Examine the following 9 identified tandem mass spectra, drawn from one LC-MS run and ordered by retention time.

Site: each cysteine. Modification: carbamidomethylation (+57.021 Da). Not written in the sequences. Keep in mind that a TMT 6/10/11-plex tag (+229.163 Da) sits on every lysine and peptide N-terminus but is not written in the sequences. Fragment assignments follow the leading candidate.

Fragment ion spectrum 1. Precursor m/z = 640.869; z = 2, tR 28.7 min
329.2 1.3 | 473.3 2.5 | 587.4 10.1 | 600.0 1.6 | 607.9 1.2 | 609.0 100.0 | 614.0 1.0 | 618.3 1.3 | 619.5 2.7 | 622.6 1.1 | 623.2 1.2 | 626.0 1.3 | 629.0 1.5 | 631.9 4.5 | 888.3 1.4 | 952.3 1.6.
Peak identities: 473.3 y2 +PK, 631.9 p-H2O 2+
Matches:
- VSAM(ox)SSPK | highly likely, 90%
Mods: oxidation on M4; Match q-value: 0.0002; From protein: Mediator of RNA polymerase II transcription subunit 24 (MED24, O75448); Taxon: Homo sapiens; Neutral mass: 1279.723 Da

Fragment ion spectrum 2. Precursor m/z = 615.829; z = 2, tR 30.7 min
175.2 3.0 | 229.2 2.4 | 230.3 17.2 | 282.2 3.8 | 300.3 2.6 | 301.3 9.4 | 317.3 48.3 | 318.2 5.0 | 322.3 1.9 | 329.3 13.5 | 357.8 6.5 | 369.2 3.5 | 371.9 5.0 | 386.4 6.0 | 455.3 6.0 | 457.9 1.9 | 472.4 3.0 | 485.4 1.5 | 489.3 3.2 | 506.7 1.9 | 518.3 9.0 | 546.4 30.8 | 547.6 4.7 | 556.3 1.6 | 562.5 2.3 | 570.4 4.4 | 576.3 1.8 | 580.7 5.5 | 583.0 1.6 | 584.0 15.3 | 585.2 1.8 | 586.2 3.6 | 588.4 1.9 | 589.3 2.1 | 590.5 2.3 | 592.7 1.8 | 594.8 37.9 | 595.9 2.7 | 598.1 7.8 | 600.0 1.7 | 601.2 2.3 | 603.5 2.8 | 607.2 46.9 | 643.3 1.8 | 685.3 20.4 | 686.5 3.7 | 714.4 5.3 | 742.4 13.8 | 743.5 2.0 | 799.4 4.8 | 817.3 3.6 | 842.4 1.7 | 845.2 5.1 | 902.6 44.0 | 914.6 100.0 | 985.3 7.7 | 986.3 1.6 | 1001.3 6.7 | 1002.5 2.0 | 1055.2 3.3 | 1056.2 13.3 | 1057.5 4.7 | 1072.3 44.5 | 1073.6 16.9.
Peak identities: 175.2 y1 +R, 317.3 y3 +AA, 489.3 y5 +GD, 685.3 y7 +PV, 902.6 y9 +GC, 329.3 b1 +V, 386.4 b2 +G, 546.4 b3 +C, 742.4 b5 +PV, 799.4 b6 +G, 914.6 b7 +D, 229.2 y2-NH3, 300.3 y3-NH3, 472.4 y5-NH3, 570.4 y6-H2O, 301.3 a1, 518.3 a3, 607.2 p-H2O 2+, 686.5 y7 isotope, 743.5 b5 isotope
Matches:
- VGCPVGDAAR | almost certain, 99%
Mods: only the fixed ones; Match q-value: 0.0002; From protein: Bile salt-activated lipase (CEL, P19835); Taxon: Homo sapiens; Neutral mass: 1229.643 Da

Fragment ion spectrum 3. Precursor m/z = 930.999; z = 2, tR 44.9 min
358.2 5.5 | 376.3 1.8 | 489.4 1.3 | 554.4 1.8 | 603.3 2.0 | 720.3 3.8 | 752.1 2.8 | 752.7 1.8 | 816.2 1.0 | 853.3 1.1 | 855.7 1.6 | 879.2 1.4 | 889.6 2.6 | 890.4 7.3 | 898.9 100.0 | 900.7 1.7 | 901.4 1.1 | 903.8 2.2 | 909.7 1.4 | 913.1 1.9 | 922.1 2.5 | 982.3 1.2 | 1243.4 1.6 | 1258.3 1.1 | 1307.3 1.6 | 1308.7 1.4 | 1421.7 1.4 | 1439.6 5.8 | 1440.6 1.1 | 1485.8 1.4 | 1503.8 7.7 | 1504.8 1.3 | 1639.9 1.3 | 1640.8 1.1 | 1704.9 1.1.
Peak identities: 376.3 y1 +K, 489.4 y2 +L, 1503.8 y11, 922.1 p-H2O 2+, 1504.8 y11 isotope
Matches:
- QPVGNQEM(ox)ENLK | highly likely, 90%
Mods: oxidation on M8; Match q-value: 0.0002; From protein: Golgin subfamily A member 3 (GOLGA3, Q08378); Taxon: Homo sapiens; Neutral mass: 1859.983 Da

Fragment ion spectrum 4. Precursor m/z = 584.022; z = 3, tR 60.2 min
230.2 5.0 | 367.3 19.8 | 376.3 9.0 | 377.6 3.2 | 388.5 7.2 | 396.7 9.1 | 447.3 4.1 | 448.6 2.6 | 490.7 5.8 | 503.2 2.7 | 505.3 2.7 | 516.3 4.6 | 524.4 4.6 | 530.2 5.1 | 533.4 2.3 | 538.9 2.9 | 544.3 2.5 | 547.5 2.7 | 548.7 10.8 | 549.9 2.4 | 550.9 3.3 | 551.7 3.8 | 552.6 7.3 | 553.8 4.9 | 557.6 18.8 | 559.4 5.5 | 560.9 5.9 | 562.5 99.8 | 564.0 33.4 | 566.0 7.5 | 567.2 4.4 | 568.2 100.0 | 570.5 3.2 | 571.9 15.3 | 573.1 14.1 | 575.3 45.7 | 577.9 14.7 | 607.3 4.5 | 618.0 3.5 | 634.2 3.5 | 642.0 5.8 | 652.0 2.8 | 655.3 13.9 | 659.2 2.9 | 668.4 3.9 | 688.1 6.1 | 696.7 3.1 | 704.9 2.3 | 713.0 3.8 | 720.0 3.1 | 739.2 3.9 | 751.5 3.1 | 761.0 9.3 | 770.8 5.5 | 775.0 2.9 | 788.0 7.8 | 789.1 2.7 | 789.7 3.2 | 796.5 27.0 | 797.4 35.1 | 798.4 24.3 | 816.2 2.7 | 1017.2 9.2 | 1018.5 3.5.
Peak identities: 376.3 y1 +K, 367.3 y2 2+ +K, 618.0 y6 2+, 668.4 y7 2+ +T, 516.3 b3 +GQT, 577.9 p-H2O 3+
Matches:
- GQTICIDKK | highly likely, 90%
Mods: only the fixed ones; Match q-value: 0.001; From protein: Breast cancer metastasis-suppressor 1-like protein (BRMS1L, Q5PSV4); Taxon: Homo sapiens; Neutral mass: 1749.044 Da

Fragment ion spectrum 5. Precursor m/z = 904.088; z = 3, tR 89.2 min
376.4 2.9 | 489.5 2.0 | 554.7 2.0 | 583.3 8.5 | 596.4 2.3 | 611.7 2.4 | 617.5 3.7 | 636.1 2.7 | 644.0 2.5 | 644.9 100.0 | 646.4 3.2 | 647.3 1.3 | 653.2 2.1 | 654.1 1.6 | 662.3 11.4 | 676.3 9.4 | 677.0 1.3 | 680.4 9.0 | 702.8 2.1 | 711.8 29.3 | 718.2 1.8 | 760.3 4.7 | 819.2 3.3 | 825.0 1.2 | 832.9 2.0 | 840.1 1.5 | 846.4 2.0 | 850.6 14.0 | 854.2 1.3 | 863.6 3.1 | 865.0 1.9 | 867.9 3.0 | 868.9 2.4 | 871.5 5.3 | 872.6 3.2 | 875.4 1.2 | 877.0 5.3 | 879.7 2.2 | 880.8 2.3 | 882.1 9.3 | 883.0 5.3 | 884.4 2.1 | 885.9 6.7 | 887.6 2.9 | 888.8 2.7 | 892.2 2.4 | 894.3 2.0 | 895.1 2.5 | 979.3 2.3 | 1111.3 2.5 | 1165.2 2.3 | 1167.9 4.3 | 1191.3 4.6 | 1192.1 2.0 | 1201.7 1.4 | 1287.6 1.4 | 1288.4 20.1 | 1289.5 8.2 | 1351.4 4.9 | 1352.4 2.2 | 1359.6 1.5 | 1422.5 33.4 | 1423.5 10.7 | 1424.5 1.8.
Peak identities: 819.2 y5, 1191.3 y8 +PDC, 1288.4 y9 +P, 644.9 y9 2+, 1359.6 y10 +A, 680.4 y10 2+, 1165.2 b7, 583.3 b7 2+, 1351.4 b8 +W, 676.3 b8 2+, 1422.5 b9 +A, 711.8 b9 2+, 760.3 b10 2+ +P, 1111.3 b16 2+, 1167.9 b17 2+ +L, 662.3 a3, 1192.1 y8 isotope, 1289.5 y9 isotope, 1352.4 b8 isotope, 1423.5 b9 isotope
Matches:
- HCYCEEGWAPPDCTTQLK | almost certain, 99%
Mods: only the fixed ones; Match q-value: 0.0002; From protein: Disintegrin and metalloproteinase domain-containing protein 15 (ADAM15, Q13444); Taxon: Homo sapiens; Neutral mass: 2709.242 Da

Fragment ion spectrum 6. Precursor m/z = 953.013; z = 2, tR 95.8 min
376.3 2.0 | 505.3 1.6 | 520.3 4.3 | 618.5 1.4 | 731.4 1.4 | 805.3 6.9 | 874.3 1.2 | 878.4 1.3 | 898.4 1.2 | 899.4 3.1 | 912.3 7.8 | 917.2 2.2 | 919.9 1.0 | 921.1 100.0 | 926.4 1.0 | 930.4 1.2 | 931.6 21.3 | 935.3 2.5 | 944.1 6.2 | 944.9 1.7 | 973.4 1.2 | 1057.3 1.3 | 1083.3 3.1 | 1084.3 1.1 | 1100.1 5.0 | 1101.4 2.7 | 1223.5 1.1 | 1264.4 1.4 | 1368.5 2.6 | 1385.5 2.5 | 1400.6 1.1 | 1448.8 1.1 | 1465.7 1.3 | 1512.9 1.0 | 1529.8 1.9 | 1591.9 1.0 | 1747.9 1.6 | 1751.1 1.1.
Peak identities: 376.3 y1 +K, 505.3 y2 +E, 1529.8 b10, 944.1 p-H2O 2+
Matches:
- YTM(ox)YQNQLLEK | highly likely, 90%
Mods: oxidation on M3; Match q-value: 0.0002; From protein: Serine/threonine-protein kinase SMG1 (SMG1, Q96Q15); Taxon: Homo sapiens; Neutral mass: 1904.011 Da

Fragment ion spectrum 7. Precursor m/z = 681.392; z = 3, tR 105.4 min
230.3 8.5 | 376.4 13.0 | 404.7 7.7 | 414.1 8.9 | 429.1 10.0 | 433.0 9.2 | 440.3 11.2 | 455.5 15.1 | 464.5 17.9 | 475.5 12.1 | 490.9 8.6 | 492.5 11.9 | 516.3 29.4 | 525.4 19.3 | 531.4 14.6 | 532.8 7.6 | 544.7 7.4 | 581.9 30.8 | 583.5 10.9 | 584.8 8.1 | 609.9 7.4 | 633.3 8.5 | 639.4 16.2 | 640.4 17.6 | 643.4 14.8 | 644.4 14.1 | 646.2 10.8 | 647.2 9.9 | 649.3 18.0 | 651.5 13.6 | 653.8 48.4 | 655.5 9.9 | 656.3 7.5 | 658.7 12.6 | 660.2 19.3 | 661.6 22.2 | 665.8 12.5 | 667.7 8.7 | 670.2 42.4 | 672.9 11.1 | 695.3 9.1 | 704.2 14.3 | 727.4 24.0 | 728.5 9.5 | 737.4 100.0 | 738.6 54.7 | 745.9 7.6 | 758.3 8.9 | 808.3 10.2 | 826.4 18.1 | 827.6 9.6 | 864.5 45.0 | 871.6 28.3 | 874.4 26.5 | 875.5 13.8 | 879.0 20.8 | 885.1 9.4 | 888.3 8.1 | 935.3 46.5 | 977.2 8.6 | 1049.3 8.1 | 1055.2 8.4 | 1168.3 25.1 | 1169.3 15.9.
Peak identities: 640.4 y6, 737.4 y7 +P, 874.4 y8 +H, 727.4 b5, 826.4 b6 +V, 584.8 b9 2+ +TQL, 653.8 b10 2+ +H, 885.1 b15 2+, 728.5 b5 isotope, 738.6 y7 isotope, 827.6 b6 isotope, 875.5 y8 isotope
Matches:
- DGEPVVTQLHPGPIVVR | almost certain, 99%
Mods: only the fixed ones; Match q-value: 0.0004; From protein: Autophagy-related protein 2 homolog A (ATG2A, Q2TAZ0); Taxon: Homo sapiens; Neutral mass: 2041.154 Da

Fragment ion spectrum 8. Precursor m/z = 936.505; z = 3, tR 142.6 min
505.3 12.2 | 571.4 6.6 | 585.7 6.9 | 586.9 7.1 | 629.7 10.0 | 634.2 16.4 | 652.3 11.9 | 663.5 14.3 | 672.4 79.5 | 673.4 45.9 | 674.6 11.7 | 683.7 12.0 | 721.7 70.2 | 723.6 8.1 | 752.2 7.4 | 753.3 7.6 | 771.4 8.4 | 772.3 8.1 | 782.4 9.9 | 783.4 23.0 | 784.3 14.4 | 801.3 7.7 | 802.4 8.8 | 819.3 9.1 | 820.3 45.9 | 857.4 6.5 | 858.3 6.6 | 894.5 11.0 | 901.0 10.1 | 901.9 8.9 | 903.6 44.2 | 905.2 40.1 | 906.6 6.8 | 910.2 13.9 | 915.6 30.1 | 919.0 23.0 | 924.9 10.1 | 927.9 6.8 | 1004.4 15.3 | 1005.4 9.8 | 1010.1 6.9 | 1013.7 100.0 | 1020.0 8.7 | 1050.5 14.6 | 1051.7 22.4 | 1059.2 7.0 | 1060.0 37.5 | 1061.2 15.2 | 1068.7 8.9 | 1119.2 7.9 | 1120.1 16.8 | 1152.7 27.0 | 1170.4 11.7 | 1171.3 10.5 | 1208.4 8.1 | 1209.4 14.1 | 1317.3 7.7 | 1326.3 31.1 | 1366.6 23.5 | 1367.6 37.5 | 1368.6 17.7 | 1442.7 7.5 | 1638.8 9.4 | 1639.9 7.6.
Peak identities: 672.4 y4, 771.4 y5 +V, 858.3 y6 +S, 1170.4 y9 +PSQ, 585.7 y9 2+, 721.7 y12 2+ +PSS, 1004.4 b7, 1208.4 b9 +GF, 1366.6 b11 +GT, 683.7 b11 2+, 819.3 b14 2+ +PSS, 1068.7 b19 2+, 1152.7 b21 2+ +PA, 753.3 y5-H2O, 1010.1 b18-H2O 2+, 673.4 y4 isotope, 1005.4 b7 isotope, 1171.3 y9 isotope
Matches:
- VIAVNDYGFGTPSSPSQSVPAQK | highly likely, 90%
Mods: only the fixed ones; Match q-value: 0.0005; From protein: Protein sidekick-2 (SDK2, Q58EX2); Taxon: Homo sapiens; Neutral mass: 2806.493 Da

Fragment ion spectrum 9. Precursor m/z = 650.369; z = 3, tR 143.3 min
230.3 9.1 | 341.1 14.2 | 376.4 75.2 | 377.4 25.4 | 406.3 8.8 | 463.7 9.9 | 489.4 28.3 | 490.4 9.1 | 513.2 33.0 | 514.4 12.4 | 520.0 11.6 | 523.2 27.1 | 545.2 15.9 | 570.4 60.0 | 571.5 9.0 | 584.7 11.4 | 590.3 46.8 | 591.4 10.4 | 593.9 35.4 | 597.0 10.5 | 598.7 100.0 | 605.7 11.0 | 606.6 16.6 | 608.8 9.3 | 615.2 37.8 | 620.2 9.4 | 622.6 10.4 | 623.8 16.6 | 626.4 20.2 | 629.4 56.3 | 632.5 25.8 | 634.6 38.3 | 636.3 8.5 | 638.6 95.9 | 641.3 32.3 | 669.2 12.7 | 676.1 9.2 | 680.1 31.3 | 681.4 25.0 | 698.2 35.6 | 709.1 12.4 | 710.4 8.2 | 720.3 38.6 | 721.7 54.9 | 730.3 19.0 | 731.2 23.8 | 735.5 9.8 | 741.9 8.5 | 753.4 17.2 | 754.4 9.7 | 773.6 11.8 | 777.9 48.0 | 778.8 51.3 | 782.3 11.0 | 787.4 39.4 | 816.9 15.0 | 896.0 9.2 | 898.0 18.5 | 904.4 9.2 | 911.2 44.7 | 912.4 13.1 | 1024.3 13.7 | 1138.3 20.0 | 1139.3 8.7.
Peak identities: 376.4 y1 +K, 513.2 y2 +H, 570.4 y3 +G, 698.2 y4 +Q, 406.3 y5 2+ +I, 463.7 y6 2+ +N, 520.0 y7 2+ +L, 584.7 y8 2+ +E, 669.2 b3 +FYE, 782.3 b4 +L, 911.2 b5 +E, 626.4 b8 2+ +LNI, 641.3 a3 or y9 2+, 681.4 y4-NH3 or b9-H2O 2+, 377.4 y1 isotope, 514.4 y2 isotope, 571.5 y3 isotope, 912.4 b5 isotope
Matches:
- FYELELNIQGHK | almost certain, 99%
Mods: only the fixed ones; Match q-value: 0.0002; From protein: Ubiquitin carboxyl-terminal hydrolase 48 (USP48, Q86UV5); Taxon: Homo sapiens; Neutral mass: 1948.085 Da

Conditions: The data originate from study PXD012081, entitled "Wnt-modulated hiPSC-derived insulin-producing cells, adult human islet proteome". Organism of origin: Homo sapiens. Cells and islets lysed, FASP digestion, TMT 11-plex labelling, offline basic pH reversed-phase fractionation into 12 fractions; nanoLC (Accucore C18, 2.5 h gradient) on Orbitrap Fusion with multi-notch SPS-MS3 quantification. Cleaved with trypsin. The spectra come from Orbitrap Fusion, and fragmentation was by CID. Fragments were measured at unit resolution, so match them within 0.5 m/z.